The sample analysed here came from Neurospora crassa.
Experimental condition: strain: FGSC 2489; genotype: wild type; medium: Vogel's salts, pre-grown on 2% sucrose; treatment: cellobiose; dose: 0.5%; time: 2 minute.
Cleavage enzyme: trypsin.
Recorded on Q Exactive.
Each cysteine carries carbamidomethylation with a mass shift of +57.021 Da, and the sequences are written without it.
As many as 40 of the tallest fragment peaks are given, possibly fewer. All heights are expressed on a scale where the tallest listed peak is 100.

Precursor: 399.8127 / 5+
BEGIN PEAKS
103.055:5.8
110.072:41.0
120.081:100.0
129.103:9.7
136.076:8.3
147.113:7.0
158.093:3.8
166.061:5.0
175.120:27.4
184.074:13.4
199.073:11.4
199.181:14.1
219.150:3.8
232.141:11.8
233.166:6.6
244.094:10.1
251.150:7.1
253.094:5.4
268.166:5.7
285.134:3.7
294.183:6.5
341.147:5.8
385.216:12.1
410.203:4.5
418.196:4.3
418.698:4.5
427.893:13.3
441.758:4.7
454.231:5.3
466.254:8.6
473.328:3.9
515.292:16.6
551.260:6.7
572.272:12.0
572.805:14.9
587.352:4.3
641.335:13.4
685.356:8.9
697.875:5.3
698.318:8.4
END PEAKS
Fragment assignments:
immonium F: 120.081
immonium H: 110.072
y1: 175.120
y8^2: 515.292
y9^2: 572.805
y10^2: 641.335
y10^3: 427.893
y6^2: 385.216
int(DQ): 244.094
y4: 466.254
int(IH): 251.150
int(PDQ): 341.147
int(HD): 253.094
int(PDQL): 454.231
y11^2: 697.875
y7^2: 441.758
y1-NH3: 158.093
Best match: FPDQLIHDFLFRPGHR (high, 99%)
Modifications: none | Chemical formula: C94H135N27O22 | Calculated mass: 1994.0275 Da | Error: -0.2 ppm | Bond coverage: 8 of 15 | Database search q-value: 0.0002 | Protein: Cytosolic Fe-S cluster assembly factor nar-1 (nar-1, Q7SGW5) | Protein positions: 334-349 | Observed mass: 1994.027 Da | Order not fixed by the main ion series: F1-L5, F11-R12, P13-H15